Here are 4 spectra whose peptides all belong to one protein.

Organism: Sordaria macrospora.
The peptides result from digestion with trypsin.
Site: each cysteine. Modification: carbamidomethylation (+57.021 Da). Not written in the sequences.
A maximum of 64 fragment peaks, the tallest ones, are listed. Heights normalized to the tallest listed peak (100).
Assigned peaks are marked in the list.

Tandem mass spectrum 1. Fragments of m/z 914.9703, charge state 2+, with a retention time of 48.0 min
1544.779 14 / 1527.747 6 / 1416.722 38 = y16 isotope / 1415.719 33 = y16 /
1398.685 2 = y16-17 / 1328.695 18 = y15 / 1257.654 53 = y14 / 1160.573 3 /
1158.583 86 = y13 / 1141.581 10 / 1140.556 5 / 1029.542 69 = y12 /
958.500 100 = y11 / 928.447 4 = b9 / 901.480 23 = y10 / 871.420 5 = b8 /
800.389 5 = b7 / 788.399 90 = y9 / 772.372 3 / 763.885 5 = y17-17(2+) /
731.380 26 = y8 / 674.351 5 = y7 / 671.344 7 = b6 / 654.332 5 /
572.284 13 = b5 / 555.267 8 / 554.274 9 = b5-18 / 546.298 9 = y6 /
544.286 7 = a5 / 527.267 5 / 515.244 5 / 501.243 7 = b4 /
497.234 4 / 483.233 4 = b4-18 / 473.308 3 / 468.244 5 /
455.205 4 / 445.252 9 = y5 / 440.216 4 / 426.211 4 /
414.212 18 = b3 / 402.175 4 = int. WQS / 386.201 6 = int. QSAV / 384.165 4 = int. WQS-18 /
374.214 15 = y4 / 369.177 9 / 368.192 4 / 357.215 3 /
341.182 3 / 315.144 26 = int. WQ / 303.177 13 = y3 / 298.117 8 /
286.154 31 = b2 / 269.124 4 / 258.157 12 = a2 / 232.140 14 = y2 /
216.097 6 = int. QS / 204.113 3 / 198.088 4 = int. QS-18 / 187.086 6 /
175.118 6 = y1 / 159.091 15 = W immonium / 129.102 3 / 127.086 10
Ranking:
1) VWQSAVEAGLGGQTAAAGR, confident

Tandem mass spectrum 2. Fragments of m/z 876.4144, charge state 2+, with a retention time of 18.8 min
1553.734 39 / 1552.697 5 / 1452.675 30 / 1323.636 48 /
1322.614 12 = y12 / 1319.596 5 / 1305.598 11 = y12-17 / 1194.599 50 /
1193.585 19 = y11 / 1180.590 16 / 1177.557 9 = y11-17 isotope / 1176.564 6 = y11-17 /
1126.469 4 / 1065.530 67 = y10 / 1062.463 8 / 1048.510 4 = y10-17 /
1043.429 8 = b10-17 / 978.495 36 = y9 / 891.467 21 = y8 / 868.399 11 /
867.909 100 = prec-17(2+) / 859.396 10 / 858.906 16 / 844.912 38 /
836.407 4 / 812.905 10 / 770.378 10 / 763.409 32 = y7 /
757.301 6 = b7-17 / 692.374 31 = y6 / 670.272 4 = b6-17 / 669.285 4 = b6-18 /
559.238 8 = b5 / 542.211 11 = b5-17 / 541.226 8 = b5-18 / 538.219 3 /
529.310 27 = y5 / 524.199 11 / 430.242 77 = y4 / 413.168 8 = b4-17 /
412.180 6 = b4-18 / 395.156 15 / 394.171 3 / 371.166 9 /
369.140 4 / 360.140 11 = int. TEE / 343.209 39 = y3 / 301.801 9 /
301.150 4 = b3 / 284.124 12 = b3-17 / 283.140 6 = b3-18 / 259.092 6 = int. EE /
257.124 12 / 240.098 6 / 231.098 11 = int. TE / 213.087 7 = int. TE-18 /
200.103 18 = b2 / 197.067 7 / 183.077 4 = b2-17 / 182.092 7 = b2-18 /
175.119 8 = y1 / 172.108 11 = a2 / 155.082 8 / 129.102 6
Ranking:
1) QATEEQSSQAYVSPAR, confident

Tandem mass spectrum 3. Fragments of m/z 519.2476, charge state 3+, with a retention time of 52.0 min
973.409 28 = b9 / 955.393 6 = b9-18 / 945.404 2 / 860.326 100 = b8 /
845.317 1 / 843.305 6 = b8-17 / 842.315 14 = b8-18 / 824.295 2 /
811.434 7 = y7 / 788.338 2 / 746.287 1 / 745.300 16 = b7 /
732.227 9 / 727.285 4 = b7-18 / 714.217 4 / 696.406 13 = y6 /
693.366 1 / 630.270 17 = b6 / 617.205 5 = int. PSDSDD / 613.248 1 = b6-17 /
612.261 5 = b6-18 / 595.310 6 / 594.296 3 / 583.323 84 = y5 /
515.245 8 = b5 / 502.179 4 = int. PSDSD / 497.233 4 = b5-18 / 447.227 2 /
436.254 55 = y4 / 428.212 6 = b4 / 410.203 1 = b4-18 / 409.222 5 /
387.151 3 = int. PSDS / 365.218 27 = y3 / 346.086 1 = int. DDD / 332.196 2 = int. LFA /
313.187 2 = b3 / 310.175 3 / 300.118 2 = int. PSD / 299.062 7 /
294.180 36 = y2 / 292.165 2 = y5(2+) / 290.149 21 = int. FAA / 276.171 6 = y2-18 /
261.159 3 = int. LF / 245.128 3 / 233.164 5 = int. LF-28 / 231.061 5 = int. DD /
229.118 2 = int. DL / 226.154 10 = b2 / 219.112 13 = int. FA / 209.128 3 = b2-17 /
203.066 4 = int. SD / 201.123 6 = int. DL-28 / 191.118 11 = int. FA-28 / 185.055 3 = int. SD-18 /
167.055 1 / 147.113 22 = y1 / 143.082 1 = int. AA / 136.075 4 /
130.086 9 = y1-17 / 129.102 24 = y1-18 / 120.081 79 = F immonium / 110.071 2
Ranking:
1) KPSDSDDDLFAAFK, confident

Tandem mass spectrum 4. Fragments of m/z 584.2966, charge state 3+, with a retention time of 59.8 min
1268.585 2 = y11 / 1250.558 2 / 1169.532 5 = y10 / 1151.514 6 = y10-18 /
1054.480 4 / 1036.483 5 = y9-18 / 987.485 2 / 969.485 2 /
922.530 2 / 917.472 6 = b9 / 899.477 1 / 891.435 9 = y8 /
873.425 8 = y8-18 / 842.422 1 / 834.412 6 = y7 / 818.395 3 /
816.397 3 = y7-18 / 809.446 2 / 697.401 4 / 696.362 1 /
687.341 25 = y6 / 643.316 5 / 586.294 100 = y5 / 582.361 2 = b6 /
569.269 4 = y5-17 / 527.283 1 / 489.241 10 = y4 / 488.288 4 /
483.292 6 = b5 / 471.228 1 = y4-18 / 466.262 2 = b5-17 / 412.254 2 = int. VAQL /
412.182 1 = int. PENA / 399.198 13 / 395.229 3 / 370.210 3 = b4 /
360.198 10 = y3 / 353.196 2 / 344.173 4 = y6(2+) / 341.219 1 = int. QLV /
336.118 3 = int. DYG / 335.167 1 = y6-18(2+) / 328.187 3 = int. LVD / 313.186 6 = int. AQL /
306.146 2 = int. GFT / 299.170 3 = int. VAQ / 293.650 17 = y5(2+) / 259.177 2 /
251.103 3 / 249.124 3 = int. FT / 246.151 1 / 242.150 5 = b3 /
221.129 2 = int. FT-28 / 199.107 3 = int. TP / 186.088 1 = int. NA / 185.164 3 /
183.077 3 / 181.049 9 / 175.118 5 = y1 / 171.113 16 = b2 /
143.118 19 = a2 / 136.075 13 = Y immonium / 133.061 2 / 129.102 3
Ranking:
1) AVAQLVDYGFTPENAR, confident

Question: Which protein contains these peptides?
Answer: UBA domain-containing protein (SMACR_03098, A0A8S8ZBP8).

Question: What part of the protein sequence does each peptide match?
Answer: KPSDSDDDLFAAFK (182-195), AVAQLVDYGFTPENAR (367-382), QATEEQSSQAYVSPAR (605-620), VWQSAVEAGLGGQTAAAGR (824-842).

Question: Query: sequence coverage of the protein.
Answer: They cover 65 of 1003 residues (6%).